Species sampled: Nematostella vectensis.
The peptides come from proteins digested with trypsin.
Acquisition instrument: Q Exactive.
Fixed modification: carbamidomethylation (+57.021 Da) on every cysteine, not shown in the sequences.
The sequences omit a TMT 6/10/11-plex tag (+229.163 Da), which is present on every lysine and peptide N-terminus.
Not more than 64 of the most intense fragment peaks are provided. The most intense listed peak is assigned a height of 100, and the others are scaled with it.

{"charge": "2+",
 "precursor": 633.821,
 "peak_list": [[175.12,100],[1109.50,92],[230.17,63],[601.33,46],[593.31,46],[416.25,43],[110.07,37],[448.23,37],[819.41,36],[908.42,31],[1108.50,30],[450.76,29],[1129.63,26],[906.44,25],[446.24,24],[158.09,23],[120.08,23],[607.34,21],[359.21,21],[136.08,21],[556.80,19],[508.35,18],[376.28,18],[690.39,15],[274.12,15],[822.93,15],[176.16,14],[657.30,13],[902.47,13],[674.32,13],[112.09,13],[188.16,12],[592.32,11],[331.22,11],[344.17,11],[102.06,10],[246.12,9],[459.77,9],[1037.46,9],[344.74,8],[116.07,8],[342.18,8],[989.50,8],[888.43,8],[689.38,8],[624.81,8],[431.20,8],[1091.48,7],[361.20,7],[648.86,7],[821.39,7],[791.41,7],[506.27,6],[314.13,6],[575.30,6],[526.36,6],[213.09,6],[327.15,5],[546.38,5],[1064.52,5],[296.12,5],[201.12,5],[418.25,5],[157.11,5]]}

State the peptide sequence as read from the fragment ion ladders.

Precursor m/z 633.821 at 2+ works out to 1265.627 Da neutral mass.

The y ions, taken from the C-terminus, build up from water plus a proton (19.018):
y1 175.12: +156.10 = R
y2 361.20: +186.08 = W
y3 448.23: +87.03 = S
y5 674.32: +226.09 = maybe E + P; order not shown
y6 821.39: +147.07 = F
y7 908.42: +87.03 = S
What remains between the final y ion and the whole peptide (MH+)? 358.21 = E with the terminal +229.16

b series, read from the N-terminus, beginning at a proton (1.007):
b1 359.21: +358.20 = E with the terminal +229.16
b2 446.24: +87.03 = S
b3 593.31: +147.07 = F
b5 819.41: +226.10 = maybe E + P; order not shown
b6 906.44: +87.03 = S
From the last b ion up to MH+ less water: 342.18 = maybe R + W; order not shown

These steps get as far as ESF(226.10 Da)SWR, leaving the gaps open.

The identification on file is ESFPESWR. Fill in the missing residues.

226.10 = PE (calculated 226.095)
The whole peptide comes to 1265.624 Da, against 1265.627 measured.

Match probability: 0.99
Peak identities: 102.06 = Imm-E, 112.09 = Imm-R-NH3, 120.08 = Imm-F, 157.11 = y1-H2O+, 158.09 = y1-NH3+, 175.12 = y1+, 230.17 = whole tag, 296.12 = int. PES-H2O, 314.13 = int. PES, 331.22 = a1+, 344.17 = y2-NH3+, 359.21 = b1+, 361.20 = y2+, 418.25 = a2+, 431.20 = y3-NH3+, 446.24 = b2+, 448.23 = y3+, 575.30 = b3-H2O+, 593.31 = b3+, 624.81 = p-H2O++, 657.30 = y5-NH3+, 674.32 = y5+, 791.41 = a5+, 819.41 = b5+, 821.39 = y6+, 888.43 = b6-H2O+, 906.44 = b6+, 908.42 = y7+